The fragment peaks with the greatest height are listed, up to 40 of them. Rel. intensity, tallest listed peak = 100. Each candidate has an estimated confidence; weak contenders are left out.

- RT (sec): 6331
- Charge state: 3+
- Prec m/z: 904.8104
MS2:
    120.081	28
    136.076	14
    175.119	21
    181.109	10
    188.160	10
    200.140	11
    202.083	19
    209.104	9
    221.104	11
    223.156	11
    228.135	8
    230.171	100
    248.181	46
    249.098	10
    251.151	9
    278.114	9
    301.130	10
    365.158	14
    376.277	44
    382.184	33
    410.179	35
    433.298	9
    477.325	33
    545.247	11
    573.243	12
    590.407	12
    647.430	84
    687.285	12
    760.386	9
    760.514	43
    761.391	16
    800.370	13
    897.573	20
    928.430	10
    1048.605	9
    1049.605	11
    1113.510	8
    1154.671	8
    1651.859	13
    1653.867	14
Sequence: SNAHYNLQNAFNLAEQHLGLTK(tmt)
Certainty: 99%
PTMs: a TMT 6/10/11-plex tag on K22 | Formula: C117[13C]4H187N34[15N]O36 | Error: +4.1 ppm | Explained intensity: 76% | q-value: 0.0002 | Taxon: Mus musculus
Ions assigned: y1 +K(tmt) 376.28, y2 +T 477.33, y3 +L 590.41, y4 +G 647.43, y5 +L 760.51, y6 +H 897.57, y8 +EQ 1154.67, b2 +SN 202.08, b4 +AH 410.18, b5 +Y 573.24, b6 +N 687.29, b7 +L 800.37, b8 +Q 928.43, b10 +NA 1113.51, a4 382.18, a5 545.25, AH-CO internal 181.11, NL-CO internal 200.14, AH internal 209.10, HL-CO internal 223.16, NL internal 228.14, HL internal 251.15, YN internal 278.11, HY internal 301.13, imm F 120.08, imm Y 136.08, whole tag 230.17

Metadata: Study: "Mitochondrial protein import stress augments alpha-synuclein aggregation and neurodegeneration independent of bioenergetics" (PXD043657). The sample comes from Mus musculus. The sample: material: spinal cord, Triton X-100 insoluble fraction; extract: 0.5% Triton X-100 insoluble fraction. Proteolysis was carried out with trypsin. Data were collected on Orbitrap Fusion Lumos.